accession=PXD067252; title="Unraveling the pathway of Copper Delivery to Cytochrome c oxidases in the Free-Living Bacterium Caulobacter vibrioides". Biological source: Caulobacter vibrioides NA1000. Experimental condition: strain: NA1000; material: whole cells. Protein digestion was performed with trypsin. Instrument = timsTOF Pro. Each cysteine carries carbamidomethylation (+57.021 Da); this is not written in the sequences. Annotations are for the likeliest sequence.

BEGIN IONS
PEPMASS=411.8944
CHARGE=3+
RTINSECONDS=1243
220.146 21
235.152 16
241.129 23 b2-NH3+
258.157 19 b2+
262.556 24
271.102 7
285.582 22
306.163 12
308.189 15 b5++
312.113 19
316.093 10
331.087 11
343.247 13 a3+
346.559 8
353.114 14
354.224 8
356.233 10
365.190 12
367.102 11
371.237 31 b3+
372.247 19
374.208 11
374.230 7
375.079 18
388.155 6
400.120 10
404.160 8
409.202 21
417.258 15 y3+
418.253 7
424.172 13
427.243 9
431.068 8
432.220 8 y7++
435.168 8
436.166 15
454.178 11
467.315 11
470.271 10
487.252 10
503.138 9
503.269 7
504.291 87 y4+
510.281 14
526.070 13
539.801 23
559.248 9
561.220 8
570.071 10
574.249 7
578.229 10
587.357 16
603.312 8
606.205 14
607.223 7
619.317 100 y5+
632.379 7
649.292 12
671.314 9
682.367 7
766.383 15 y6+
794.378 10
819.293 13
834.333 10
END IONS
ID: TRLPFDSNKR
Chance of being right: 99%
Mods: none
Monoisotopic mass: 1232.6626 Da
Precursor mass error: -1.0 ppm
Observed mass: 1232.661 Da